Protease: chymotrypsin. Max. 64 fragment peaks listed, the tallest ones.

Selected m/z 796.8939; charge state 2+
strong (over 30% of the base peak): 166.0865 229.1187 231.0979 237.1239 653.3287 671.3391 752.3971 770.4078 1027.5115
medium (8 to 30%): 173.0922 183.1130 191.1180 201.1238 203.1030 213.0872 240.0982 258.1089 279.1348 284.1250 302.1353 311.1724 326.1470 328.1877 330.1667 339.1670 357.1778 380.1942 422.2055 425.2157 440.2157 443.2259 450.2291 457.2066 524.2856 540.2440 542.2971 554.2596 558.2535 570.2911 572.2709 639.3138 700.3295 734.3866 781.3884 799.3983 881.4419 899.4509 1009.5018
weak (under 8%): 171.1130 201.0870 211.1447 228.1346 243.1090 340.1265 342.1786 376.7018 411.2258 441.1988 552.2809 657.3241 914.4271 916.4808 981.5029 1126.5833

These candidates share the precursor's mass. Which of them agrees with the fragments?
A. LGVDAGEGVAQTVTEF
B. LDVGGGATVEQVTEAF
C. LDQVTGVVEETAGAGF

Choice B, LDVGGGATVEQVTEAF. Totals of matched b and y ions: 2 for A, 10 for B and 4 for C.

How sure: confident
Peak labels:
y1: 166.0865
internal AT: 173.0922
internal EA: 201.0870
a2: 201.1238
internal TE-CO: 203.1030
internal TE-H2O: 213.0872
internal QV: 228.1346
b2: 229.1187
internal TE: 231.0979
y2: 237.1239
internal EQ-H2O: 240.0982
internal GGGA: 243.1090
internal EQ: 258.1089
internal TEA-H2O: 284.1250
internal TEA: 302.1353
b3: 328.1877
internal TVE: 330.1667
internal VEQ-H2O: 339.1670
internal VEQ: 357.1778
a7: 542.2971
b7-H2O: 552.2809
b7: 570.2911
b8-H2O: 653.3287
b8: 671.3391
b9-H2O: 752.3971
b9: 770.4078
b10-H2O: 881.4419
b10: 899.4509
b11-H2O: 1009.5018
b11: 1027.5115
b12: 1126.5833